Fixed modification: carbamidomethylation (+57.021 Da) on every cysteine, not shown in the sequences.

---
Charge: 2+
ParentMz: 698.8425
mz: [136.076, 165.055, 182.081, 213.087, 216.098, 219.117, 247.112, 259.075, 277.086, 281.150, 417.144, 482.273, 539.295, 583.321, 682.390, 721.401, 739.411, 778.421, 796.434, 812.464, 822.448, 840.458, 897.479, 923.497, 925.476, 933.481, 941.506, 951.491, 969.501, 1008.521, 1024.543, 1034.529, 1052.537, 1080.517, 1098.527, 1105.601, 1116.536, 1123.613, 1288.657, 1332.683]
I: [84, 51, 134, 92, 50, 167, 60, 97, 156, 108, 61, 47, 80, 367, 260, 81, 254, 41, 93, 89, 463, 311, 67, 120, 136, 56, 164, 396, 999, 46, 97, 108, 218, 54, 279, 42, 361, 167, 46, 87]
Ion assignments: {"imm Y": 136.076, "y1": 182.081, "internal M(+15.99)V-CO": 219.117, "internal M(+15.99)V": 247.112, "internal EM(+15.99)-H2O": 259.075, "internal EM(+15.99)": 277.086, "y2": 281.150, "internal PRLD": 482.273, "b5": 583.321, "b6": 682.390, "b7-H2O": 721.401, "b7": 739.411, "a8": 812.464, "b8-H2O": 822.448, "b8": 840.458, "a9": 941.506, "b9-H2O": 951.491, "b9": 969.501, "b10-CH4SO": 1052.537, "b10-H2O": 1098.527, "b10": 1116.536}
First choice: TPRLDVGTEM(+15.99)VY
Assignment confidence: 0.99
Alternative assignments: none found
Error: +0.0 ppm | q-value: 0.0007 | Source protein: Mitochondrial import receptor subunit TOM40 homolog (tomm-40, Q18090) | Residues: 162-173 | Order taken from the database: T1-D5

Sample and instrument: In terms of species, the sample is from Caenorhabditis elegans. Cleaved with chymotrypsin.